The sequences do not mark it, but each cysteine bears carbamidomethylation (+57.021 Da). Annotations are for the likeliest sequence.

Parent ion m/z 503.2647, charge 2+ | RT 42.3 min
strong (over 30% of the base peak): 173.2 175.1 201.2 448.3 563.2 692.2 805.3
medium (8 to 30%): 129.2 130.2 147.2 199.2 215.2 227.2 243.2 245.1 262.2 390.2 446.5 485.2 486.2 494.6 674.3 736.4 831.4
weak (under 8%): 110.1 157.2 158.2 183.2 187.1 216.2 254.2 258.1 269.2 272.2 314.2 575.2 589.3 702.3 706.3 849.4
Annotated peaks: [(157.2, "y1-H2O"), (158.2, "y1-NH3"), (173.2, "a2"), (175.1, "y1"), (183.2, "b2-H2O"), (201.2, "b2"), (245.1, "y2-NH3"), (262.2, "y2"), (314.2, "b3"), (448.3, "y4"), (563.2, "y5"), (674.3, "y6-H2O"), (692.2, "y6"), (805.3, "y7"), (831.4, "b8")]
Proposed peptide: SLIEDSVSR (secure, 99%)
Modified residues: none; Monoisotopic mass: 1004.5138 Da; Error: +1.0 ppm; Bonds covered: 6 of 8; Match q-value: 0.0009; Order taken from the database: S1-L2, S6-V7

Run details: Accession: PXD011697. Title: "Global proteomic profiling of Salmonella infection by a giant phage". Source species: Salmonella phage SPN3US. Experimental condition: material: cells; medium: M9CA medium with glucose. Digestion enzyme: trypsin. Tandem mass spectra were obtained on Orbitrap Fusion Lumos. The fragment scans are low resolution (about ±0.5 m/z).